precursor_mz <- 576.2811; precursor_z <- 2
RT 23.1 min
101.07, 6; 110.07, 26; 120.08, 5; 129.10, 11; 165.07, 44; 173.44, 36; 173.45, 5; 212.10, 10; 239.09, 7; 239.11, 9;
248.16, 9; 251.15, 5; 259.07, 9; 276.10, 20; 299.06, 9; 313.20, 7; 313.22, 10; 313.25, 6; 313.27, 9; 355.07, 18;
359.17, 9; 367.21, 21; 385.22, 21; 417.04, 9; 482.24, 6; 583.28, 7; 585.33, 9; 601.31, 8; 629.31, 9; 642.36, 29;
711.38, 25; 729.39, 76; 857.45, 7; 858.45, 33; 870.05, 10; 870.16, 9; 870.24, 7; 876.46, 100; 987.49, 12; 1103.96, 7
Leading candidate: M[Oxidation]QFSGSLHTK (very high, 99%)
Mods: oxidation on M1
Elemental formula: C49H78N14O16S
Theoretical neutral mass: 1150.5441 Da
Intensity explained: 66%
Bonds covered: 6 of 9
Species: Homo sapiens
Measured neutral mass: 1150.548 Da
Order not shown by the fragments: M1-Q2, S6-L7, T9-K10
Assignments: 101.07 imm. Q, 110.07 imm. H, 120.08 imm. F, 129.10 y1-18, 212.10 b2-64, 239.11 int. HT, 248.16 y2, 251.15 int. LH, 259.07 b2-17, 276.10 b2, 359.17 b3-64, 367.21 y3-18, 385.22 y3, 585.33 y5, 642.36 y6, 711.38 y7-18, 729.39 y7, 858.45 y8-18, 876.46 y8, 987.49 y9-17

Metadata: In terms of species, the sample is from Homo sapiens. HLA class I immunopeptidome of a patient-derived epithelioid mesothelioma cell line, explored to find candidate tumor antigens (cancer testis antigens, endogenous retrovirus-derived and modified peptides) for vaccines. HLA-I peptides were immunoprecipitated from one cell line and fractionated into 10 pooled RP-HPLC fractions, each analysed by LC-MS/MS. Peptides analyzed as is, no protease digest. Data acquired on Orbitrap Fusion.